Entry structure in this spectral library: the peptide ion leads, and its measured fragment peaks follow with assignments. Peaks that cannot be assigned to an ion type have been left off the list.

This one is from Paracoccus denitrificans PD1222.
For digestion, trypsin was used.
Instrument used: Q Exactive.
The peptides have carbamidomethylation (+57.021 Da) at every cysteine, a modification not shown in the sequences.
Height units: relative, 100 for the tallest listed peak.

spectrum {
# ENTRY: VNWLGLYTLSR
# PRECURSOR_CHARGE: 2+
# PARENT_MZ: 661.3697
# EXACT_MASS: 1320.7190
136.076,7% <Imm-Y>
159.092,60% <Imm-W>
175.119,13% <y1>
186.124,6% <a2>
197.092,8% <b2-NH3>
197.129,5% <internal TL-H2O>
214.119,46% <b2>
215.139,4% <internal TL>
262.150,6% <y2>
272.176,13% <internal WL-CO>
273.135,6% <internal NW-CO>
300.170,4% <internal WL>
301.129,8% <internal NW>
383.170,6% <b3-NH3>
400.198,26% <b3>
476.283,8% <y4>
639.348,20% <y5>
752.432,9% <y6>
809.452,100% <y7>
922.536,39% <y8>
1108.615,22% <y9>
}
Probability correct: 0.99

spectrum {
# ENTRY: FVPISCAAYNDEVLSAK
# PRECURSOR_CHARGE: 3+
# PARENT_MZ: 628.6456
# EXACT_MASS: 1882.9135
136.076,100% <Imm-Y>
147.113,18% <y1>
218.151,13% <y2>
219.149,91% <a2>
247.144,22% <b2>
298.177,18% <internal PIS>
305.182,40% <y3>
418.266,38% <y4>
517.337,20% <y5>
529.248,26% <internal PISCA>
646.379,17% <y6>
761.404,27% <y7>
875.448,37% <y8>
1038.511,26% <y9>
}
Probability correct: 0.99

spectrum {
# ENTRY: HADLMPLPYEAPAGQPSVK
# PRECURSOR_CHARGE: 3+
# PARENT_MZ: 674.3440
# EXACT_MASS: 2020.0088
141.102,8% <internal AP-CO>
169.097,10% <internal AP>
209.104,7% <b2>
233.129,50% <internal PY-CO>
261.124,41% <internal PY>
324.130,10% <b3>
333.158,14% <b6 2+>
354.177,17% <internal PAGQ>
364.151,9% <internal YEA>
390.166,57% <internal PYE>
392.222,35% <y8 2+>
430.266,54% <y4>
437.214,25% <b4>
438.224,13% <b8 2+>
461.204,19% <internal PYEA>
540.257,8% <a5>
568.255,82% <b5>
615.347,17% <y6>
665.308,10% <b6>
686.385,17% <y7>
750.398,14% <a7>
778.392,89% <b7>
783.436,100% <y8>
854.474,26% <y9>
983.517,16% <y10>
1038.507,7% <b9>
1146.582,10% <y11>
1243.631,14% <y12>
}
Probability correct: 0.99

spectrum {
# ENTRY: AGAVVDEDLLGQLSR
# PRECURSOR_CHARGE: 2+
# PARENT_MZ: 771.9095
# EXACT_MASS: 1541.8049
129.066,15% <b2>
143.118,14% <internal AV-CO>
171.113,7% <internal AV>
175.119,19% <y1>
200.103,100% <b3>
228.134,14% <internal GAV>
262.151,15% <y2>
271.177,72% <a4>
299.172,77% <b4>
327.203,7% <internal GAVV>
370.246,13% <a5>
375.235,13% <y3>
398.240,11% <b5>
503.295,9% <y4>
560.316,64% <y5>
673.399,30% <y6>
786.483,29% <y7>
901.511,29% <y8>
1030.554,31% <y9>
1145.581,96% <y10>
1244.650,84% <y11>
1343.723,5% <y12>
}
Probability correct: 0.99

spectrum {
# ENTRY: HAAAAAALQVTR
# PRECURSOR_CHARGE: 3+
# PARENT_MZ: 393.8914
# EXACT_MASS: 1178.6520
84.045,10% <Imm-Q-NH3>
86.097,100% <Imm-L/I>
101.072,8% <Imm-Q>
110.072,17% <Imm-H>
157.134,7% <internal AL-CO>
158.092,4% <y1-NH3>
175.119,26% <y1>
185.129,3% <internal AL>
200.140,5% <internal QV-CO>
209.104,7% <b2>
228.133,6% <internal QV>
242.150,4% <internal LQ>
243.145,4% <y4-H2O 2+>
259.140,4% <y2-NH3>
276.166,7% <y2>
351.179,5% <b4>
375.236,15% <y3>
422.216,11% <b5>
465.259,5% <a6>
485.286,5% <y4-H2O>
486.267,8% <y4-NH3>
493.253,20% <b6>
503.295,25% <y4>
564.290,15% <b7>
616.377,7% <y5>
}
Probability correct: 0.99